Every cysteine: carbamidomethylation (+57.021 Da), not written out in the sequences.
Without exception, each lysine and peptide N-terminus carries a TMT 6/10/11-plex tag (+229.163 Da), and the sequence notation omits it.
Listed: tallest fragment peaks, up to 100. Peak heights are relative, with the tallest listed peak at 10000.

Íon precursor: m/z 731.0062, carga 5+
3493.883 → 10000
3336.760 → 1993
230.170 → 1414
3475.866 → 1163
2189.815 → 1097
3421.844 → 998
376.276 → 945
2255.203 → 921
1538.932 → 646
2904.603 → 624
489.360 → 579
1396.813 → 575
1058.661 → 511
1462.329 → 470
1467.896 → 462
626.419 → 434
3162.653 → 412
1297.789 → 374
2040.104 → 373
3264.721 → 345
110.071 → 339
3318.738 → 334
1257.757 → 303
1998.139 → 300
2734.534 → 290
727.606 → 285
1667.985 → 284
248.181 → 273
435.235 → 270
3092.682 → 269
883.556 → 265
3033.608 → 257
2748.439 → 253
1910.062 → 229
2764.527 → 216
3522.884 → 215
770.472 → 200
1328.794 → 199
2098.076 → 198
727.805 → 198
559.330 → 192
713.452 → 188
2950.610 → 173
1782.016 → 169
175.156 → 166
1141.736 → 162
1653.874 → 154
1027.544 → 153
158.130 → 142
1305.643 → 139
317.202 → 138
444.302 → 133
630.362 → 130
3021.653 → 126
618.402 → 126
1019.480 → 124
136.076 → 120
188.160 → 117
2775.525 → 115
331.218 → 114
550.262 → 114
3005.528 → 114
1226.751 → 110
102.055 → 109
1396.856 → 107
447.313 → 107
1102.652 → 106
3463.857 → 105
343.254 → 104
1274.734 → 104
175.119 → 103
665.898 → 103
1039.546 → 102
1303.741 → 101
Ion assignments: 376.276 = y1, 489.360 = y2, 618.402 = y3, 1039.546 = y6, 1396.813 = y7, 1998.139 = y10, 2734.534 = y14, 2950.610 = y16, 3021.653 = y17, 3092.682 = y18, 317.202 = b1, 559.330 = b3, 630.362 = b4, 1274.734 = b8, 1653.874 = b11, 2255.203 = b14, 2775.525 = b16, 3033.608 = b18, 3162.653 = b19, 727.606 = precursor-NH3(5+), 102.055 = imm E, 136.076 = imm Y, 230.170 = cleaved tag, 727.805 = precursor-NH3(5+) iso1
Best candidate: SLEAASEKYSEKEDKYEEEIK
Chance of being right: 0.99
PTMs: only the fixed ones
Elemental formula: C148[13C]20H269N30[15N]5O53
Calculated monoisotopic mass: 3649.9953 Da
Precursor error: -0.2 ppm
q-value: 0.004
Protein match: Tropomyosin alpha-4 chain (TPM4, P67936)
Residues: 170-190

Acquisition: The sample was prepared from Homo sapiens. Recorded for this sample: material: esophageal biopsy; multiplexed: Barrett's esophagus, paired adjacent normal and non-Barrett's control biopsies. The enzyme used for digestion was trypsin. MS instrument: Q Exactive HF-X. The peak lists were processed by MaxQuant, which moves fragments of known charge to their 1+ m/z.